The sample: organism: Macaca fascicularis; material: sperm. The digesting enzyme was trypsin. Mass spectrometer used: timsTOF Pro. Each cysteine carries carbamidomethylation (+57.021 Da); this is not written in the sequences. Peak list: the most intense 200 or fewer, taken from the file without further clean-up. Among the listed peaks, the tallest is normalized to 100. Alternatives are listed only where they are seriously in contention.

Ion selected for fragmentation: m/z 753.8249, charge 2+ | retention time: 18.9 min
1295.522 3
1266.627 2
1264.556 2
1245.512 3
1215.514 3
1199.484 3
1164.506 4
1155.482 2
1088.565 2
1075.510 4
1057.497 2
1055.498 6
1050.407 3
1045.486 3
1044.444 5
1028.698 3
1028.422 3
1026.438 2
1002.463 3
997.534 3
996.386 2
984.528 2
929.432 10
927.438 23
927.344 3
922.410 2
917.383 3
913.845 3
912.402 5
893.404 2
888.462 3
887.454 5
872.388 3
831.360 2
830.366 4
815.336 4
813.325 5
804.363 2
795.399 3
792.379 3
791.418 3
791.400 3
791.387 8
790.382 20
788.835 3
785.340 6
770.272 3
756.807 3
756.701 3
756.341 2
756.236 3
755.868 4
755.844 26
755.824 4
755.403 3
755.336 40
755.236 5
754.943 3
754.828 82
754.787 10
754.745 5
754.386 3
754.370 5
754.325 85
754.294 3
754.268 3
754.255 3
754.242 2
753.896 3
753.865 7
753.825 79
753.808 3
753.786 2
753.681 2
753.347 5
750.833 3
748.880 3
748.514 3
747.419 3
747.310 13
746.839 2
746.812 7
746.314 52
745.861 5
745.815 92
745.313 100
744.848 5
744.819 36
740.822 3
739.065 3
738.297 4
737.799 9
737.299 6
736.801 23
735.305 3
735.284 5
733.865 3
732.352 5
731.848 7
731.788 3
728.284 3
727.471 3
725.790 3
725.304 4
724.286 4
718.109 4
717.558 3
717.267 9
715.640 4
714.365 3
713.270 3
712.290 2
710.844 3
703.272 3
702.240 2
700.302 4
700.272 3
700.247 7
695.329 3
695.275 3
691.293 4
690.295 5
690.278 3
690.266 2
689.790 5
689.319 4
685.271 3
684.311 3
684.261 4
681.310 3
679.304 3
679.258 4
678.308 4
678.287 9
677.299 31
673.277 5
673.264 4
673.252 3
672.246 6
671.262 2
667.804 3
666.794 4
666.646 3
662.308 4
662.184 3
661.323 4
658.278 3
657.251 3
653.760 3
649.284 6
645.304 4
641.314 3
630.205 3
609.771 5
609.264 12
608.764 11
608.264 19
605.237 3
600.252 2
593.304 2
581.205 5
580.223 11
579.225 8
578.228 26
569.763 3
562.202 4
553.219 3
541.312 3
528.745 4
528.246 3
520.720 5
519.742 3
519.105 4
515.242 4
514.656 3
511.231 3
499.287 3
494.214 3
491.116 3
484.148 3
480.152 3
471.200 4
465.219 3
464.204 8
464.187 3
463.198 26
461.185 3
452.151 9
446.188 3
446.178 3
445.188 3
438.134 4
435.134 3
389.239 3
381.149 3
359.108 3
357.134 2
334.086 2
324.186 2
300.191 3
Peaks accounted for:
y3	463.198
y4	578.228
y5	677.299
y6	790.382
y7	927.438
y8	1055.498
y8^2	528.246
y9	1215.514
y9^2	608.264
y10^2	689.790
b3	452.151
b4	580.223
b5	717.267
b6	830.366
b7	929.432
b7^2	465.219
b8	1044.444
y3-17	446.178
y8-17^2	519.742
b3-17	435.134
b4-18	562.202
b5-17	700.247
b6-17	813.325
b7-17	912.402
b8-18	1026.438
b9-17	1155.482
parent-18^2	744.819
parent-17^2	745.313
parent^2	753.825
y3 M+1	464.204
y9^2 M+1	608.764
y9^2 M+2	609.264
y9^2 M+3	609.771
y10^2 M+1	690.295
parent-17^2 M+1	745.815
parent-17^2 M+2	746.314
parent-17^2 M+3	746.812
y6 M+1	791.387
First choice: QYCQHLVDQCR
Confidence: firm, 99%
Elemental formula: C61H95N21O20S2 | Theoretical neutral mass: 1505.6504 Da | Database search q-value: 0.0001 | Precursor neutral mass: 1505.635 Da | Order not shown by the fragments: Q9-R11